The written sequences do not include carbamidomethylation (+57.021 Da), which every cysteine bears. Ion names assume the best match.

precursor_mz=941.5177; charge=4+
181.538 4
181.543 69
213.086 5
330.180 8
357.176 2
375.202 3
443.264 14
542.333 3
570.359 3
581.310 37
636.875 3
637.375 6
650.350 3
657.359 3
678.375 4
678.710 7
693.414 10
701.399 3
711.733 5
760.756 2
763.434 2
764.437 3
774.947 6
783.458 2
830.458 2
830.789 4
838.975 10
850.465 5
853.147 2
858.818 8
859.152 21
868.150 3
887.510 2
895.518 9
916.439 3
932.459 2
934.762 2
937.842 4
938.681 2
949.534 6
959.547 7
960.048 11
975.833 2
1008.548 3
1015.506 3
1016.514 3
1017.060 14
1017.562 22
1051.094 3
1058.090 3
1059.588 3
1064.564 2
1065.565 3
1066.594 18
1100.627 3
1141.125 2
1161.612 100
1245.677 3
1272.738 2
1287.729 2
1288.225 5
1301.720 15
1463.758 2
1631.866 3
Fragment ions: y10 1161.612 | y10++ 581.310 | b18++ isotope 1017.562 | b19++ 1066.594 | b23++ 1301.720 | b18++ 1017.060 | b17++ isotope 960.048 | b15++ 838.975 | b13++ 693.414 | b16++ 895.518 | b18+++ isotope 678.710 | b17++ 959.547 | b14++ 774.947 | y8 949.534 | internal-PD 213.086 | y7 850.465 | b18+++ 678.375 | b22+++ isotope 830.789 | b6 570.359 | b23+++ 868.150 | y14 1631.866 | b12++ 636.875 | b19-NH3++ 1058.090 | y9 isotope 1065.565 | y5 650.350 | b18-NH3++ 1008.548 | y9 1064.564 | y6 763.434 | internal-LQD 357.176 | b12 1272.738 | b22+++ 830.458
Call: VATGKLPINHQIIYQLQDVFN[Ammonia-loss]LLPDVSLQEFVK
Match probability: 70%

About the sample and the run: The sample was prepared from Homo sapiens. Sample conditions: strain: HCT116; material: cells; genotype: RPN11 biotin-TEV tagged knock-in; treatment: in situ SDA UV crosslinking. For digestion, trypsin was used. Mass spectrometer: Orbitrap Eclipse.